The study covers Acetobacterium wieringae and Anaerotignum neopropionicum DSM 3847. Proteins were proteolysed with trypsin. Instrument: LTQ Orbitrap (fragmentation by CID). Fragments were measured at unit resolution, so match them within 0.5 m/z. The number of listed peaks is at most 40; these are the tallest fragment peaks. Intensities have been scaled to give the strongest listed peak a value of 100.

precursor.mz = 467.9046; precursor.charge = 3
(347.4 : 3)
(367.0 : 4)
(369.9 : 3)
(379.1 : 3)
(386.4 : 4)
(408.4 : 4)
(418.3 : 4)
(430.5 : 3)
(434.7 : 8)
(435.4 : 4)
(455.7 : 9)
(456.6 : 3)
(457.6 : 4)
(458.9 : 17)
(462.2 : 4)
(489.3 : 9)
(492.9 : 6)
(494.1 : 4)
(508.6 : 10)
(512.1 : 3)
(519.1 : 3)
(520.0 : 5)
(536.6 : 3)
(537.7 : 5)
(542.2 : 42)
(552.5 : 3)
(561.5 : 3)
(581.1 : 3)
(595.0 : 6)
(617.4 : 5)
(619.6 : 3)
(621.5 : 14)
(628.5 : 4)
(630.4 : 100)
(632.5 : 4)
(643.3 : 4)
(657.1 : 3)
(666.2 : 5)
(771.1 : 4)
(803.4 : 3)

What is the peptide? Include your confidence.
AAADKAAADQAAAEK
Chance of being right: 0.99
Other candidates: none

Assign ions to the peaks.
- y3, 347.4
- y4, 418.3
- y5, 489.3
- y12++, 595.0
- y6, 617.4
- y13-H2O++, 621.5
- y13++, 630.4
- y8, 803.4

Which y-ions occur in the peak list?
y3, y4, y5, y6, y8, y12 and y13.

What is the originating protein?
Uncharacterized protein (FXB42_06715, A0A5D0WQP5, Acetobacterium wieringae), residues 177 to 191.

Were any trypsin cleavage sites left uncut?
1: after K5.

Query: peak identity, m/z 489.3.
m/z 489.3 is assigned as y5, that is, the last 5 residues (AAAEK), charge 1+.